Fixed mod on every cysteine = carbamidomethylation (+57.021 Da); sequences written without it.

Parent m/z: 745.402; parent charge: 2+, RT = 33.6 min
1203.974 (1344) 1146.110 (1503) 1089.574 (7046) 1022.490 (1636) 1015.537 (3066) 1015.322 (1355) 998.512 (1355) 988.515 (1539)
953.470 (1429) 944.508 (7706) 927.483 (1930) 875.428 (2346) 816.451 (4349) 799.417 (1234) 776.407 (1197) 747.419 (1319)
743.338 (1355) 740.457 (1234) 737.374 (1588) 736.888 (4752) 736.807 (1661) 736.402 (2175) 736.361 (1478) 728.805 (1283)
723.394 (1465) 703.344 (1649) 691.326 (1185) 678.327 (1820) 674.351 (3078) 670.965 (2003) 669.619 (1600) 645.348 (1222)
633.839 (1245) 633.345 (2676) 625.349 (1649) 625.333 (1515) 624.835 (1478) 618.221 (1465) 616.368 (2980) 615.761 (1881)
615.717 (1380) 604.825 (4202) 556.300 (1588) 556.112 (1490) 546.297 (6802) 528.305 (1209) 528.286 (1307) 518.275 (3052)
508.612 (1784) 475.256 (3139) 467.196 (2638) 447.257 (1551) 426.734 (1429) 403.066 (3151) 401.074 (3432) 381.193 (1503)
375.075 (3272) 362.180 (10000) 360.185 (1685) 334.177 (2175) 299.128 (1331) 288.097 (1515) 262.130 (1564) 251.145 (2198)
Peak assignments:
- 362.180: b3
- 475.256: b4
- 528.286: b5-H2O
- 546.297: b5
- 556.300: y10-NH3++
- 616.368: y5
- 624.835: y11-NH3++
- 625.333: y11-NH3++ isotope
- 633.345: y11++
- 674.351: b6
- 736.402: p-H2O++
- 736.888: p-NH3++
- 799.417: y7-NH3
- 816.451: y7
- 927.483: y8-NH3
- 944.508: y8
- 998.512: y9-NH3
- 1015.537: y9
Peptide: E[Dehydrated]LHLAQAEIQSLR, 85%; none of these, 15%
Molecular formula: C65H108N20O20 | Matched intensity: 41% | Cleavages seen: 6 of 12 | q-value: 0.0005 | Order not shown by the fragments: E1-L2, A7-E8, I9-R13

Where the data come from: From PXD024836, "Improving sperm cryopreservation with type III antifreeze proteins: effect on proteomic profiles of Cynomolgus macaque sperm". Sample conditions: organism: Macaca fascicularis; material: sperm. The protease used was trypsin. Note that the instrument was timsTOF Pro.